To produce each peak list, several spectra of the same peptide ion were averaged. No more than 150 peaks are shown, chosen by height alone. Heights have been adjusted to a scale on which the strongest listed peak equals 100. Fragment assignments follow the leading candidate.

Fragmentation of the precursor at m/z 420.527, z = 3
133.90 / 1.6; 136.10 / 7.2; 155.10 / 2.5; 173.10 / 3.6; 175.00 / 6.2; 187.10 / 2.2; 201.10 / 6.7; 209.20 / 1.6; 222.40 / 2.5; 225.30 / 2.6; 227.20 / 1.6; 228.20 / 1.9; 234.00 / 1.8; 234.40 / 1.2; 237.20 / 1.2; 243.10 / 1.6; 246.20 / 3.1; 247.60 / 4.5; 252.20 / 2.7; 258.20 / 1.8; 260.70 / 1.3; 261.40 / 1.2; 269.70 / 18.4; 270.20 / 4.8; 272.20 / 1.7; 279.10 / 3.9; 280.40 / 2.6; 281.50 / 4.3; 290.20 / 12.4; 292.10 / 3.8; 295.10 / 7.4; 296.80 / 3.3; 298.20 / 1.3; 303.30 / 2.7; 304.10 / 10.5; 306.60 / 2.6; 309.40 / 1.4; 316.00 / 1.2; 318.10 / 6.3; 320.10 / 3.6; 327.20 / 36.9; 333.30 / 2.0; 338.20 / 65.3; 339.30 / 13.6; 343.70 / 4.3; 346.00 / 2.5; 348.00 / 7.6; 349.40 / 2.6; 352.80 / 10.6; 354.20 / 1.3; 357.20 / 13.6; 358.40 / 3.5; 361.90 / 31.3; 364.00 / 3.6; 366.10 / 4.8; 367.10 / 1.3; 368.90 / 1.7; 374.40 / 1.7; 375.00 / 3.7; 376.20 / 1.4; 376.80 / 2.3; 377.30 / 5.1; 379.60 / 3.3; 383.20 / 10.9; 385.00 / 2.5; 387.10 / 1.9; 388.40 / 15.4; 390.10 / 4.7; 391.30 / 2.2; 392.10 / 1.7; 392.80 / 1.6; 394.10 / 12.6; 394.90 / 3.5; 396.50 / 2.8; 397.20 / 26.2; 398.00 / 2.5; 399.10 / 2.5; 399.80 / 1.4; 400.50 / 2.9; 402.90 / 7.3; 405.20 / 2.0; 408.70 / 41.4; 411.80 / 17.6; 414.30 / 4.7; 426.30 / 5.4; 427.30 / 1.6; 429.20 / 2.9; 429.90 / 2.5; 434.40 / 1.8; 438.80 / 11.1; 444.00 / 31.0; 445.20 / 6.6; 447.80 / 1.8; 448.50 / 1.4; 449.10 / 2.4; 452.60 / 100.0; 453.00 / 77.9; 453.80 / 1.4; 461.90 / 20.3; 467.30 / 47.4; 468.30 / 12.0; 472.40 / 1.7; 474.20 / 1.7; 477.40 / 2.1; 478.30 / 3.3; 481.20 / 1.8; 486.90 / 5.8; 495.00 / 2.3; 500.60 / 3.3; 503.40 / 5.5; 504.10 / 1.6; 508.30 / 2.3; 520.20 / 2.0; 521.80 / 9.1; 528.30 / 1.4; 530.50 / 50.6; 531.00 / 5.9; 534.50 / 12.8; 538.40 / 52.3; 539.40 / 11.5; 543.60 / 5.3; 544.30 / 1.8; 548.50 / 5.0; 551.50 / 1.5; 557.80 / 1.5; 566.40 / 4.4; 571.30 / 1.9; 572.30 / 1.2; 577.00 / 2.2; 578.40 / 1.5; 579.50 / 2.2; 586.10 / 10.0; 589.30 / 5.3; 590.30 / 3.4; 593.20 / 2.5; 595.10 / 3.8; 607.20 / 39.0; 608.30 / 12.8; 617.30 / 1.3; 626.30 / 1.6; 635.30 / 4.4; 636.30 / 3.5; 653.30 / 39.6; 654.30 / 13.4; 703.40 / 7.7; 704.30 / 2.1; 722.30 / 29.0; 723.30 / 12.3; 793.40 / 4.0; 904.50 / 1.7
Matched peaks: 338.20 is y2, 467.30 is y3, 538.40 is y4, 269.70 is y4^2, 653.30 is y5, 327.20 is y5^2, 408.70 is y6^2, 452.60 is y7^2, 357.20 is b3, 607.20 is b5, 304.10 is b5^2, 722.30 is b6, 361.90 is b6^2, 793.40 is b7, 397.20 is b7^2, 461.90 is b8^2, 352.80 is b6-18^2, 388.40 is b7-18^2, 136.10 is immonium Y, 358.40 is b3 M+1, 468.30 is y3 M+1, 539.40 is y4 M+1, 608.30 is b5 M+1, 654.30 is y5 M+1, 723.30 is b6 M+1
Suggested sequence: RAESYDAEYR (0.99)
Source protein: Large ribosomal subunit protein uL30C (rpl701, O60143) | Location: 55-64 | Protein's organism: Schizosaccharomyces pombe | Order not fixed by the main ion series: R1-E3, Y9-R10

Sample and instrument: Organism(s): Schizosaccharomyces pombe. MS2 fragmentation method: CID. MS2 resolution: low (0.5 m/z tolerance).